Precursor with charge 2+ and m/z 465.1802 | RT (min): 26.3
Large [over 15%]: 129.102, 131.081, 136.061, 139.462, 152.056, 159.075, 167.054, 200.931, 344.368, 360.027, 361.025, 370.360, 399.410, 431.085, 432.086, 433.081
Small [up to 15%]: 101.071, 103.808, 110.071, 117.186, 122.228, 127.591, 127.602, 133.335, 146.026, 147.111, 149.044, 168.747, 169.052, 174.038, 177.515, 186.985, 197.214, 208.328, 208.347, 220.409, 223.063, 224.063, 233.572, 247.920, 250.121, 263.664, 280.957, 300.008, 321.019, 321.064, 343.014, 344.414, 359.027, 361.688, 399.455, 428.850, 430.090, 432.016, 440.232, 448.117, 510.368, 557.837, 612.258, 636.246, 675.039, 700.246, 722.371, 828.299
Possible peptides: {"TGAGMM(ox)DCK": "possible, 50%", "TGAGM(ox)MDCK": "possible, 40%"}
Neutral mass: 928.346 Da
Peaks accounted for for the leading candidate: {"129.102": "y1-H2O", "131.081": "a2", "147.111": "y1", "159.075": "b2", "250.121": "y2", "636.246": "y6-CH4SO", "700.246": "y6", "828.299": "y8"}

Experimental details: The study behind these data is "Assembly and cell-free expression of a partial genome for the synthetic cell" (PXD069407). Protease: trypsin. The mass spectrometer was Q Exactive.